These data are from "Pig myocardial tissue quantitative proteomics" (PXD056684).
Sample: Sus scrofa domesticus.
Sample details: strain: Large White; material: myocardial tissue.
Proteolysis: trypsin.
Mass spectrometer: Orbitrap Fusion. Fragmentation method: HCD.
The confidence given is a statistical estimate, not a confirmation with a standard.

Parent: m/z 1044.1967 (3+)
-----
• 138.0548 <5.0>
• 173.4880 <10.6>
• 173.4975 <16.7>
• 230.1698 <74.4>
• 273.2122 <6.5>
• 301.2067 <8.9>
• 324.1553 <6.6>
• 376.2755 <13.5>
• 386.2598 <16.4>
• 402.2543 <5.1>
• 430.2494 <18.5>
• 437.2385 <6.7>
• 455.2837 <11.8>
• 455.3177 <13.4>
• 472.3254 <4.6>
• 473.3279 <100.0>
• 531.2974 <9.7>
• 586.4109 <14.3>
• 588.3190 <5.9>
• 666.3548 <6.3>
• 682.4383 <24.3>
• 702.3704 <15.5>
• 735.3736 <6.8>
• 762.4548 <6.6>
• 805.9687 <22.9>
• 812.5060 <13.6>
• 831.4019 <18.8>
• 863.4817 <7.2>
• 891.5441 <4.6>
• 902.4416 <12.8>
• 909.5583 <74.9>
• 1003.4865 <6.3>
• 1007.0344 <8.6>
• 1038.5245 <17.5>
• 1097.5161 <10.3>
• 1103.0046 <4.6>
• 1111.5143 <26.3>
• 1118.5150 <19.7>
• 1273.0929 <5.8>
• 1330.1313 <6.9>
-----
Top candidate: [+229.1629]-AETGNEATDATDDSC[+57.0215]PK[+229.1629]PPEIPK[+229.1629] 99%
Mods: a TMT 6/10/11-plex tag on the N-terminus, carbamidomethylation on C15, a TMT 6/10/11-plex tag on K17 and a TMT 6/10/11-plex tag on K23
Calculated mass: 3129.5745 Da
Precursor mass error: -2.0 ppm
Intensity explained: 85%
Cleavages seen: 17 of 22
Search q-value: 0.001
Specificity: one end was not made by the enzyme
Stretches of unproven order: N5-E6, A10-D12, P16-K17, P19-E20
Fragment annotation:
-----
• 138.0548 <5.0> (n/a)
• 173.4880 <10.6> (n/a)
• 173.4975 <16.7> (n/a)
• 230.1698 <74.4> (cleaved tag)
• 273.2122 <6.5> (a1)
• 301.2067 <8.9> (b1)
• 324.1553 <6.6> (internal PPE)
• 376.2755 <13.5> (y1)
• 386.2598 <16.4> (n/a)
• 402.2543 <5.1> (a2)
• 430.2494 <18.5> (b2)
• 437.2385 <6.7> (internal PPEI)
• 455.2837 <11.8> (y6^2+)
• 455.3177 <13.4> (y2-H2O)
• 472.3254 <4.6> (n/a)
• 473.3279 <100.0> (y2)
• 531.2974 <9.7> (b3)
• 586.4109 <14.3> (y3)
• 588.3190 <5.9> (b4)
• 666.3548 <6.3> (n/a)
• 682.4383 <24.3> (y8^2+)
• 702.3704 <15.5> (n/a)
• 735.3736 <6.8> (n/a)
• 762.4548 <6.6> (y9^2+)
• 805.9687 <22.9> (y10^2+)
• 812.5060 <13.6> (y5)
• 831.4019 <18.8> (b6)
• 863.4817 <7.2> (y11^2+)
• 891.5441 <4.6> (y6-H2O)
• 902.4416 <12.8> (b7)
• 909.5583 <74.9> (y6)
• 1003.4865 <6.3> (b8)
• 1007.0344 <8.6> (y14^2+)
• 1038.5245 <17.5> (p-NH3^3+)
• 1097.5161 <10.3> (n/a)
• 1103.0046 <4.6> (b17-NH3^2+)
• 1111.5143 <26.3> (b17^2+)
• 1118.5150 <19.7> (b9)
• 1273.0929 <5.8> (b20^2+)
• 1330.1313 <6.9> (n/a)
-----